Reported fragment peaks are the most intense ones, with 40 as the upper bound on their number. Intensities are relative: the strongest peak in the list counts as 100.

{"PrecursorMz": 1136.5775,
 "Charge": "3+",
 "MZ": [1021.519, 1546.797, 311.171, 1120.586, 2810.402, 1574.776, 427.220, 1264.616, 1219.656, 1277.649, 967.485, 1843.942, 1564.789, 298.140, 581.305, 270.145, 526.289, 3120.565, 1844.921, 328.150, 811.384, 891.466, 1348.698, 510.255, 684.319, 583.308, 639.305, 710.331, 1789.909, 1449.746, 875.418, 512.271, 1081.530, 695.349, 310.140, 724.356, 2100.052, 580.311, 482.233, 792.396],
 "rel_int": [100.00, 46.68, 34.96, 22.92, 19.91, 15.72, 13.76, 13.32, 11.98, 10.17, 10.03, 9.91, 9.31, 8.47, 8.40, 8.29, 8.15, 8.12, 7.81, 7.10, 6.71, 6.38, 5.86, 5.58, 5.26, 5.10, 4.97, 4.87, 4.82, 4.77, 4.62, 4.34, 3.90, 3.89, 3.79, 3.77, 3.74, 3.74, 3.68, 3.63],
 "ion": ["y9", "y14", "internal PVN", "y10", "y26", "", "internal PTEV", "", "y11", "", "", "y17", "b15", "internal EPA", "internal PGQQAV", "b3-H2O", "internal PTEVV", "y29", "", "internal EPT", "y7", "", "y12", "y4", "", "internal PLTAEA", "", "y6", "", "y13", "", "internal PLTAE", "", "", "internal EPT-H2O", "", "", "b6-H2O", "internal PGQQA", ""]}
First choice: SSIPVNPGQQAVKEEPAEPTEVVPLTAEAYEK (confidence 90%)
Mods: none; Formula: C150H239N37O53; Monoisotopic mass: 3406.7144 Da; Mass error: -1.1 ppm; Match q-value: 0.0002; Measured neutral mass: 3406.711 Da; Residues the ladder does not order: S1-I3, P4-N6, P7-E15, P16-E18, P24-L25, A27-E28, A29-K32

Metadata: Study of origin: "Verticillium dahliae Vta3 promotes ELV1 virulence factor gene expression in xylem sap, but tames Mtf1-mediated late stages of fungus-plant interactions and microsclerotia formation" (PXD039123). The sample comes from Verticillium dahliae JR2. Mycelium grown 5 days in potato dextrose medium; protein extraction, GFP-Trap agarose pull-down, chloroform-methanol extraction, trypsin digest with RapiGest, StageTip cleanup; nanoLC-MS/MS on Q Exactive HF (HCD), MaxQuant/Perseus label-free analysis. Conditions of this sample: strain: JR2; material: mycelium; medium: potato dextrose medium; time: 5 days growth; extract: GFP-Trap pull-down eluate. Enzyme used for proteolysis: trypsin. The experiment used Q Exactive HF as its mass spectrometer. Fragment m/z values are singly charged equivalents where a charge could be assigned, and as recorded otherwise.